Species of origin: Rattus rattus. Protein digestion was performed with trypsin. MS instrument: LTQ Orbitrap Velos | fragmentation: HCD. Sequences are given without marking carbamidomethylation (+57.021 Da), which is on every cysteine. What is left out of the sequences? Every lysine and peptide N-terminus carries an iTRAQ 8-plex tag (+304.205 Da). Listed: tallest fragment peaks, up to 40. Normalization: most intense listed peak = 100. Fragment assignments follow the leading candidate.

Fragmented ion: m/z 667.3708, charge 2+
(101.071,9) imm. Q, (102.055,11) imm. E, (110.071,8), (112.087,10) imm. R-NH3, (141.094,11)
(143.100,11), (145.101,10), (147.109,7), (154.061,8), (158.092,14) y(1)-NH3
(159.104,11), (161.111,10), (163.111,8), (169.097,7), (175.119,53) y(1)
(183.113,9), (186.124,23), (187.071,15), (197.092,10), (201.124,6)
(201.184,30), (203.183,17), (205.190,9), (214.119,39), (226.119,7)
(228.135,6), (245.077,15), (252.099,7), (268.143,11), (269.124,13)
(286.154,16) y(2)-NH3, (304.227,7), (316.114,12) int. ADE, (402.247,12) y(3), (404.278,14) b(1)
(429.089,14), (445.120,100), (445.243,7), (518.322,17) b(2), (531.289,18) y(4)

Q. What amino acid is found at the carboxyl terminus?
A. R = arginine.

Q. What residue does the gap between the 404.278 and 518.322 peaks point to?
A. The step is 114.044; asparagine (N) has residue mass 114.043 and matches it.

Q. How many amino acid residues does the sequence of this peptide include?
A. Residues: 9.

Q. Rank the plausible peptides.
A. VNVADEVQR - very high, 99%